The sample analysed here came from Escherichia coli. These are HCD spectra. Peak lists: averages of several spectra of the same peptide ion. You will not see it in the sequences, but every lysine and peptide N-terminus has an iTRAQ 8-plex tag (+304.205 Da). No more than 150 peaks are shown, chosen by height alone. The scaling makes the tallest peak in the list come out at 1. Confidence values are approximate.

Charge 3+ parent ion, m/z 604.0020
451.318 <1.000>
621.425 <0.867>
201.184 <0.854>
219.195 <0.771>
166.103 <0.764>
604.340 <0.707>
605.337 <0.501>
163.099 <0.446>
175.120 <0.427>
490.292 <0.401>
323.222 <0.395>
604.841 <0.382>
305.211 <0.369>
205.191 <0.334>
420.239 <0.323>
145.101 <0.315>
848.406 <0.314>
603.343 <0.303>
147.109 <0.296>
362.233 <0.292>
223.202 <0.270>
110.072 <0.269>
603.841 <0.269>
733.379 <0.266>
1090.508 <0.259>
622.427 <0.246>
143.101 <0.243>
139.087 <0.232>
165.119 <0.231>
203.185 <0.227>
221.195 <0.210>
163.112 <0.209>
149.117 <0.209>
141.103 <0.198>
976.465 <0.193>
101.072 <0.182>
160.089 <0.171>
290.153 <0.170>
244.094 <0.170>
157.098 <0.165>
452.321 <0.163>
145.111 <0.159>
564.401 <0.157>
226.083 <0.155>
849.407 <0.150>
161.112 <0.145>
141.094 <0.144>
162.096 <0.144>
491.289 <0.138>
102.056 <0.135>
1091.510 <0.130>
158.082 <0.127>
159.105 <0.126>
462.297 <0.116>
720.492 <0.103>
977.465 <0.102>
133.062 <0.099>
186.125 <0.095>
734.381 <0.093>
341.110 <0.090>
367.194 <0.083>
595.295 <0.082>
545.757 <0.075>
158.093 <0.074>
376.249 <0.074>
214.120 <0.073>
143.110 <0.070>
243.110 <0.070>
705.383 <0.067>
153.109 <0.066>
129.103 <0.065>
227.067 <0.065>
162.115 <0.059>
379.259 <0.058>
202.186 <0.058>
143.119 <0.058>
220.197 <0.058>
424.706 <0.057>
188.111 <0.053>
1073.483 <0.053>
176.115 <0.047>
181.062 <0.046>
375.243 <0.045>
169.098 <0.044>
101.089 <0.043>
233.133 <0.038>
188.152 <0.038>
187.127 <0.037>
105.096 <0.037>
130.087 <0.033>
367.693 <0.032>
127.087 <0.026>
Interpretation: GQNEDQNVGIK 0.99
Chemical formula: C62[13C]14H128N22[15N]2O26
Calculated mass: 1808.9842 Da
Bonds covered: 9 of 10
Order taken from the database: N3-E4
Annotation: 451.32 is y1, 621.43 is y3, 490.29 is b2, 305.21 is whole tag, 848.41 is b5, 362.23 is b1, 733.38 is b4, 1090.51 is b7, 622.43 is y3 isotope, 976.47 is b6, 101.07 is immonium Q, 452.32 is y1 isotope, 564.40 is y2, 849.41 is b5 isotope, 491.29 is b2 isotope, 102.06 is immonium E, 1091.51 is b7 isotope, 462.30 is a2, 720.49 is y4, 977.47 is b6 isotope, 734.38 is b4 isotope, 705.38 is a4, 1073.48 is b7-17